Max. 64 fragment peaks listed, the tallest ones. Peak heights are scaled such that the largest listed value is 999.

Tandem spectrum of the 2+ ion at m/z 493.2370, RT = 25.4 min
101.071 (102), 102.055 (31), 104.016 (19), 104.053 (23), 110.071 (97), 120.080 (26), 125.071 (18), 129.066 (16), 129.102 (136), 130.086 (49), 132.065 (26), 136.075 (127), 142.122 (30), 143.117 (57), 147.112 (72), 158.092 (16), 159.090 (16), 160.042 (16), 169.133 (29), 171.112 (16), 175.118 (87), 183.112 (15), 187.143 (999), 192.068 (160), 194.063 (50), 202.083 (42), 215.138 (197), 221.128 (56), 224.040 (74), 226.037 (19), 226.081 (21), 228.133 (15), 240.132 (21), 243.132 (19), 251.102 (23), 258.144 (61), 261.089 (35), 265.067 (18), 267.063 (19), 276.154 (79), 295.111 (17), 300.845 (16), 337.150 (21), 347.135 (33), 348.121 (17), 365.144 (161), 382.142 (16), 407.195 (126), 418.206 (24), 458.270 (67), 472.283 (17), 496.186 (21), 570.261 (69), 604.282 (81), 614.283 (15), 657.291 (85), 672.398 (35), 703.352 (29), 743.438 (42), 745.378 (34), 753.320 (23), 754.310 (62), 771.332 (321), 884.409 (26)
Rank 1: TLNSYMEK
Match confidence: near certain
Formula: C42H68N10O15S
Precursor mass error: +0.8 ppm
Fragment annotation: 102.055 imm. E, 104.053 imm. M, 129.102 y1-H2O, 130.086 y1-NH3, 136.075 imm. Y, 147.112 y1, 187.143 a2, 202.083 internal NS, 215.138 b2, 228.133 internal LN, 251.102 internal SY, 258.144 y2-H2O, 261.089 internal ME, 276.154 y2, 295.111 internal YM, 347.135 internal NSY-H2O, 365.144 internal NSY, 382.142 internal SYM, 407.195 y3, 496.186 internal NSYM, 570.261 y4, 657.291 y5, 753.320 y6-H2O, 754.310 y6-NH3, 771.332 y6, 884.409 y7

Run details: Digestion was done with trypsin. Instrument used: Q Exactive HF.